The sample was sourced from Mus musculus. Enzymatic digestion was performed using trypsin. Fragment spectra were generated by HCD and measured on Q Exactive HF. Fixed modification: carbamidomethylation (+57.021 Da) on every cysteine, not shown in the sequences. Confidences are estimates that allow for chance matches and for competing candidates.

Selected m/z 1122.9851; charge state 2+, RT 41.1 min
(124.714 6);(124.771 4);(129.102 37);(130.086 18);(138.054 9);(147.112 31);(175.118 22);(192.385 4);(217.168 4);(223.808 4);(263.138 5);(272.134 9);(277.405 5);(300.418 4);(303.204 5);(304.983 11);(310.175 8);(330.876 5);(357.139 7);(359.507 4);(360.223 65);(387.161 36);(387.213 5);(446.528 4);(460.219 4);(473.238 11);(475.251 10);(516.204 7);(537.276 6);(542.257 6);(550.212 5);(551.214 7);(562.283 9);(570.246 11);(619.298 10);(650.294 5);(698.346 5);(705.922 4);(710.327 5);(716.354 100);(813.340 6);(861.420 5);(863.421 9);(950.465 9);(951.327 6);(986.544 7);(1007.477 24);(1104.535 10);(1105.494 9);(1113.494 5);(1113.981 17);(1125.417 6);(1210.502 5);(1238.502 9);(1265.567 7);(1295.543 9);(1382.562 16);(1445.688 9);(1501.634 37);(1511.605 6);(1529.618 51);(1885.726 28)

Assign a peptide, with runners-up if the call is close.
RDDECSSTSSLGSFPGSDGGVK (0.99)

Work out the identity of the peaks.
y1-H2O+ = 129.102 | y1-NH3+ = 130.086 | y1+ = 147.112 | b2+ = 272.134 | y3+ = 303.204 | int PGSD = 357.139 | y4+ = 360.223 | b3+ = 387.161 | y5+ = 475.251 | b4+ = 516.204 | y6+ = 562.283 | y7+ = 619.298 | y15++ = 698.346 | y8+ = 716.354 | y9+ = 863.421 | y10+ = 950.465 | y11+ = 1007.477 | parent-H2O++ = 1113.981 | b10+ = 1125.417 | a11+ = 1210.502 | b11+ = 1238.502 | b13+ = 1382.562 | b14-H2O+ = 1511.605 | b14+ = 1529.618 | b18+ = 1885.726

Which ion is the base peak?
The ion y8+ gives the peak at m/z 716.354; it corresponds to the last 8 residues (PGSDGGVK), charge 1+.

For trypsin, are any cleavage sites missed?
Yes, 1: after R1.